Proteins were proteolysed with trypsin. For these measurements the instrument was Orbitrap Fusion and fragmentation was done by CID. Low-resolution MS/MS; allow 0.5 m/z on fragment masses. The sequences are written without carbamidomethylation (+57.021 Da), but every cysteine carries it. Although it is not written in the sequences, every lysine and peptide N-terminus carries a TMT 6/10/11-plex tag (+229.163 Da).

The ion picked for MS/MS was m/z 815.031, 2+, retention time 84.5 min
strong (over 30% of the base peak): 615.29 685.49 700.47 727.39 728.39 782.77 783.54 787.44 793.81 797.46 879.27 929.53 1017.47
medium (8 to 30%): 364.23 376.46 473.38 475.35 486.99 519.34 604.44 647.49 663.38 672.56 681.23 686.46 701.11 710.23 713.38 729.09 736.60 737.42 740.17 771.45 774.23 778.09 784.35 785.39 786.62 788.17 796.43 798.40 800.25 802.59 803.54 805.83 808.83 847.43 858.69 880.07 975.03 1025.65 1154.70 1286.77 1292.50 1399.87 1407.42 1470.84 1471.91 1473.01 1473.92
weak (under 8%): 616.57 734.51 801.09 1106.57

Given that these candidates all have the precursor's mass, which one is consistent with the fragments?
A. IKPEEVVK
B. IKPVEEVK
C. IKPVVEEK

The peptide is IKPVEEVK (B).

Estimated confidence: 0.98
Labelled peaks: y1 at 376.46; y2 at 475.35; y3 at 604.44; y6 at 929.53; y7 at 1286.77; b2 at 700.47; b3 at 797.46; b5 at 1025.65; b6 at 1154.70; a2 at 672.56; precursor-H2O^2 at 805.83; b3 M+1 at 798.40